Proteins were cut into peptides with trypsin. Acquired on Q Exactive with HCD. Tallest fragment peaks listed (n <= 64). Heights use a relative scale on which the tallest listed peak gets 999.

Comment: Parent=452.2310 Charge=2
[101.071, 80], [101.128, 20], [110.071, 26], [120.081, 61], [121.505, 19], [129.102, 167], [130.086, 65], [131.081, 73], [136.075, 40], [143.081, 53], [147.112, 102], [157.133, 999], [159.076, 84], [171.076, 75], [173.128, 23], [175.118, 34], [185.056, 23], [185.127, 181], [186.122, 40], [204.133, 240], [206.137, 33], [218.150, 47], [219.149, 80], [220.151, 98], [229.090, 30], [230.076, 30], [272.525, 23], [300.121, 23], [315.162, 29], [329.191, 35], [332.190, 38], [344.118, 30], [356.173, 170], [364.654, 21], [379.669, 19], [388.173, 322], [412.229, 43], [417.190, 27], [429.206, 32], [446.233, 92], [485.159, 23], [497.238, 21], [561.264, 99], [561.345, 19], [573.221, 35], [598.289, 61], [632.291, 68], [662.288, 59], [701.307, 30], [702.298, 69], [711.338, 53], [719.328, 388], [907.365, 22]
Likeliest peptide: AISADNNAK 0.99
Formula: C36H62N12O15
Calculated monoisotopic mass: 902.4458 Da
Error: +1.9 ppm
Explained intensity: 57%
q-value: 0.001
Order not shown by the fragments: A1-I2
Matched peaks: 129.102 [y1-H2O] | 130.086 [y1-NH3] | 131.081 [int(SA-CO)] | 147.112 [y1] | 157.133 [a2] | 159.076 [int(SA)] | 185.127 [b2] | 218.150 [y2] | 229.090 [int(NN)] | 230.076 [int(DN)] | 315.162 [y3-NH3] | 332.190 [y3] | 344.118 [int(DNN)] | 429.206 [y4-NH3] | 446.233 [y4] | 561.264 [y5] | 632.291 [y6] | 702.298 [y7-NH3] | 719.328 [y7]